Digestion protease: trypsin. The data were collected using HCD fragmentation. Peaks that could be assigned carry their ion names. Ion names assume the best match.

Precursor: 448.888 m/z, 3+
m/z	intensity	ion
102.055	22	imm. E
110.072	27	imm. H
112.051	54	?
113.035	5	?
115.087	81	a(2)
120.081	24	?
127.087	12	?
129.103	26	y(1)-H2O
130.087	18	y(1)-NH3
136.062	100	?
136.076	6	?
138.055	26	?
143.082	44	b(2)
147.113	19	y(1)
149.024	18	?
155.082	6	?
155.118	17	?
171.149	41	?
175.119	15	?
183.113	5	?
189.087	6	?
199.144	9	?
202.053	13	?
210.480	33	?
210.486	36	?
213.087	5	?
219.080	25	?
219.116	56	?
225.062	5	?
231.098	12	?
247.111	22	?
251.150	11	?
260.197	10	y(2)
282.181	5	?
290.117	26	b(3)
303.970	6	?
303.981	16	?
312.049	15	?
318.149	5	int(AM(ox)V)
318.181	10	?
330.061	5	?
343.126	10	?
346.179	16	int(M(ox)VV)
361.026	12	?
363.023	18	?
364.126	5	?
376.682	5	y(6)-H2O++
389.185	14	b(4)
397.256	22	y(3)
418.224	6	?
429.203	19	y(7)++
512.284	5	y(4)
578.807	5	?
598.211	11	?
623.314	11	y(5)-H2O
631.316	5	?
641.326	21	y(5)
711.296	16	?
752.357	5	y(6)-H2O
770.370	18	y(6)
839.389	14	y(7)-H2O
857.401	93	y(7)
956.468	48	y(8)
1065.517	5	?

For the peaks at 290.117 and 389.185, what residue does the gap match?
They sit 99.068 apart, and that matches valine (V) (residue mass 99.068).

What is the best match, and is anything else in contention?
AAM(ox)VVSEEDHLK
Match confidence: 99%

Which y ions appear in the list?
y1, y2, y3, y4, y5, y6, y7 and y8.

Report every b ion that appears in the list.
b2, b3 and b4.

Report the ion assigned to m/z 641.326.
m/z 641.326: y(5), the last 5 residues (EDHLK), charge 1+.